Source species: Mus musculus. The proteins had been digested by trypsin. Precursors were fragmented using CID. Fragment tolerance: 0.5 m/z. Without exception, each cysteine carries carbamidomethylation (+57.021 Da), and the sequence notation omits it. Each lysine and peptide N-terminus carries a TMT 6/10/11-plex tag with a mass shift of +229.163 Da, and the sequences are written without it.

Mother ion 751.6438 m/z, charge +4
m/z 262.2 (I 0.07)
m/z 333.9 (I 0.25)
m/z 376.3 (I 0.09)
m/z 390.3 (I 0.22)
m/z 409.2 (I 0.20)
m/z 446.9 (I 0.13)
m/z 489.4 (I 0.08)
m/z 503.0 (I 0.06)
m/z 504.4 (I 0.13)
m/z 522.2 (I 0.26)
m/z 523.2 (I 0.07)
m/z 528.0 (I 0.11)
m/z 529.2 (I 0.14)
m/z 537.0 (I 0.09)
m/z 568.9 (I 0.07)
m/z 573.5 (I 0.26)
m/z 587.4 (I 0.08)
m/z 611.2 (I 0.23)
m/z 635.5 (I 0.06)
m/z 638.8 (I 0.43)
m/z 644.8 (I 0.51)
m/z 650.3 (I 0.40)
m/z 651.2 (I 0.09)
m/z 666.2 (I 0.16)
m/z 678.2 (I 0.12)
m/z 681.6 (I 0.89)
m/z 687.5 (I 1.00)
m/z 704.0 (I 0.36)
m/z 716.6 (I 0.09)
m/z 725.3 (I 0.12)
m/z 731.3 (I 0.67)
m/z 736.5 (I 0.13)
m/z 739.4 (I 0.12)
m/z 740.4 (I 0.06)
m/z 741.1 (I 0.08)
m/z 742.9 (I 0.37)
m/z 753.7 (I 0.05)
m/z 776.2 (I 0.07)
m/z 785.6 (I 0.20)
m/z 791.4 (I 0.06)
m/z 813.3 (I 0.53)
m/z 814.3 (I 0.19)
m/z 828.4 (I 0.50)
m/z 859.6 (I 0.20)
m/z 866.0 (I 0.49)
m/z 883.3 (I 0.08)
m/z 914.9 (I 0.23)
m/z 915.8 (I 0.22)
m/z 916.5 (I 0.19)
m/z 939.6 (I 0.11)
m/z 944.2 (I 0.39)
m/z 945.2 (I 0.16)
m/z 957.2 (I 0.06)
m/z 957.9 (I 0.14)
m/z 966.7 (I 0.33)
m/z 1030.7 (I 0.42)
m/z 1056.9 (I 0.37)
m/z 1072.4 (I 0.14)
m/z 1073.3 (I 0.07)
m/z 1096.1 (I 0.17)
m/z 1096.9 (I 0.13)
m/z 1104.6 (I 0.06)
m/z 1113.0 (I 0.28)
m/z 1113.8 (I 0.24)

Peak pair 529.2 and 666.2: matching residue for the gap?
Observed difference: 137.0. Matching residue: histidine (H). Residue mass: 137.1.

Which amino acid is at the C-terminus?
The residue is arginine (R).

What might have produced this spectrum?
GLEHLLDENRVPDLTQMYQLFSR
Estimated probability: 99%

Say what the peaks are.
262.2 y2 +SR, 409.2 y3 +F, 522.2 y4 +L, 650.3 y5 +Q, 813.3 y6 +Y, 944.2 y7 +M, 1072.4 y8 +Q, 537.0 y8^2, 587.4 y9^2 +T, 1056.9 y17^2, 1113.0 y18^2 +L, 529.2 b3 +GLE, 666.2 b4 +H, 333.9 b4^2, 390.3 b5^2 +L, 446.9 b6^2 +L, 568.9 b8^2 +DE, 704.0 b10^2 +NR, 753.7 b11^2 +V, 859.6 b13^2 +PD, 573.5 b13^3, 611.2 b14^3 +L, 966.7 b15^2 +T, 644.8 b15^3, 1030.7 b16^2 +Q, 687.5 b16^3, 1096.1 b17^2 +M, 731.3 b17^3, 785.6 b18^3 +Y, 828.4 b19^3 +Q, 866.0 b20^3 +L, 914.9 b21^3 +F, 504.4 b7^2 or y4-H2O, 523.2 y4 13C, 651.2 y5 13C, 814.3 y6 13C, 945.2 y7 13C, 1073.3 y8 13C

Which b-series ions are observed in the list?
b3, b4, b5, b6, b8, b10, b11, b13, b14, b15, b16, b17, b18, b19, b20 and b21.